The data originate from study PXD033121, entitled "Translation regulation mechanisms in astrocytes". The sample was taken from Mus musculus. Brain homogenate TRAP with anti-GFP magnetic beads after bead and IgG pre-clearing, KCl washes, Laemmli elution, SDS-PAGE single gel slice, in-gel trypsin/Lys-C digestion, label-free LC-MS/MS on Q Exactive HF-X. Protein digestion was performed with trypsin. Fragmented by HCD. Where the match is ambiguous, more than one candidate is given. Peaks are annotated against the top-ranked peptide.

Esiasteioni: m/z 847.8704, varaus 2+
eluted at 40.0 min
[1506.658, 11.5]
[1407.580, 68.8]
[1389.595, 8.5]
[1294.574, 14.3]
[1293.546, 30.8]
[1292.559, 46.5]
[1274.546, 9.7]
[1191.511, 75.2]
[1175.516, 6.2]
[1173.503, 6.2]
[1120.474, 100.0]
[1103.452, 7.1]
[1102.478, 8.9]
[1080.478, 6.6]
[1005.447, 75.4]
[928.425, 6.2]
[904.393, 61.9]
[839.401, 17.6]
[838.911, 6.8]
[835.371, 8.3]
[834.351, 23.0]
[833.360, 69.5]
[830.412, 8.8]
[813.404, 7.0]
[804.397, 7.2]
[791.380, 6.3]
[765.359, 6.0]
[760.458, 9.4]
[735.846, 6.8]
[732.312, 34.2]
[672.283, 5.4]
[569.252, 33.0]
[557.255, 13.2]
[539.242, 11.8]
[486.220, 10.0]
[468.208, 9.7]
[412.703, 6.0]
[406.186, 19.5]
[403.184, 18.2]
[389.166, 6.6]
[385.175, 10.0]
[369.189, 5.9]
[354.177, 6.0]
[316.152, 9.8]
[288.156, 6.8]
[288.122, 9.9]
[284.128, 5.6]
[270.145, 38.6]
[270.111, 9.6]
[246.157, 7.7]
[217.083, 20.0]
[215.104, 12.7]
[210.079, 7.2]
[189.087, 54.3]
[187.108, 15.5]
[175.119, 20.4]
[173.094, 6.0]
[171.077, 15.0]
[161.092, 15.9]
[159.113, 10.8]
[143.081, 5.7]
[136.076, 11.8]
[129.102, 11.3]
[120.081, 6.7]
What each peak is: 175.119 = y1+, 246.157 = y2+, 406.186 = y3+, 569.252 = y4+, 732.312 = y5+, 833.360 = y6+, 904.393 = y7+, 1005.447 = y8+, 1120.474 = y9+, 1191.511 = y10+, 1292.559 = y11+, 1407.580 = y12+, 1506.658 = y13+, 189.087 = b2+, 288.156 = b3+, 403.184 = b4+, 389.166 = y3-NH3+, 1102.478 = y9-H2O+, 1103.452 = y9-NH3+, 1173.503 = y10-H2O+, 1274.546 = y11-H2O+, 171.077 = b2-H2O+, 270.145 = b3-H2O+, 385.175 = b4-H2O+, 486.220 = b5-H2O+, 557.255 = b6-H2O+, 672.283 = b7-H2O+, 161.092 = a2+, 159.113 = int(SV-CO), 173.094 = int(TA), 187.108 = int(SV), 215.104 = int(VD), 217.083 = int(DT), 270.111 = int(DTA-H2O), 288.122 = int(DTA), 316.152 = int(VDT), 136.076 = imm(Y)
Peptide candidates:
1) TSVDTADTATYYC[+57.0215]AR (firm)
Calculated monoisotopic mass: 1693.7254 Da; Error: +0.5 ppm; Intensity explained: 79%; From protein: Immunoglobulin heavy variable V8-12 (Ighv8-12, A0A0G2JDE1); Protein positions: 104-118; Taxon: Mus musculus; Measured neutral mass: 1693.726 Da; Termini: one end was not made by the enzyme; Stretches of unproven order: T1-S2